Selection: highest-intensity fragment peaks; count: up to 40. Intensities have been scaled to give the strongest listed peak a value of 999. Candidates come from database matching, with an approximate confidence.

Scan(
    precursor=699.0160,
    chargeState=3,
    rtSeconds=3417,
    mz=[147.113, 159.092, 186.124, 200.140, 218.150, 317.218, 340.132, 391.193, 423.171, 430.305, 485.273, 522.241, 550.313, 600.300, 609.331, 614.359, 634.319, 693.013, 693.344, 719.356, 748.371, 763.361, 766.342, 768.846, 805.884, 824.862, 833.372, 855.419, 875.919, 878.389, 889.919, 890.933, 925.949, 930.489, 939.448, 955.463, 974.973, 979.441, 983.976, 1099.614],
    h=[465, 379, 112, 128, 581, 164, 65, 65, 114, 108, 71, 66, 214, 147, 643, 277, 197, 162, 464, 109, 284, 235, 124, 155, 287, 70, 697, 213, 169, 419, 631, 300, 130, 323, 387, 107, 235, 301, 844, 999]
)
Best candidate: KGQ(deam)AVDYDGSRTQEEIVAK
Assignment confidence: 0.98
Molecular formula: C88H143N25O34
Calculated mass: 2094.0229 Da
Intensity explained: 69%
Cleavages seen: 13 of 18
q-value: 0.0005
Source protein: Protein disulfide-isomerase A4 (Pdia4, P08003)
Residues: 138-156
Species: Mus musculus
Stretches of unproven order: G9-E14
Assignments: y1 (147.113) | y2 (218.150) | y3 (317.218) | y4 (430.305) | y11++ (609.331) | y13++ (748.371) | y14++ (805.884) | y15++ (855.419) | y16++ (890.933) | y17++ (955.463) | y18++ (983.976) | b2 (186.124) | b5 (485.273) | b6 (600.300) | b7 (763.361) | b8 (878.389) | b14++ (768.846) | b15++ (833.372) | b16++ (889.919) | b17++ (939.448) | b18++ (974.973) | y2-H2O (200.140) | b15-NH3++ (824.862) | precursor-H2O+++ (693.013) | precursor-NH3+++ (693.344)

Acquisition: The sample was sourced from Mus musculus. Experimental condition: material: primary hepatocytes; genotype: liver-specific Cluh knockout. Digestion enzyme: trypsin. Instrument: Q Exactive; fragmentation: HCD.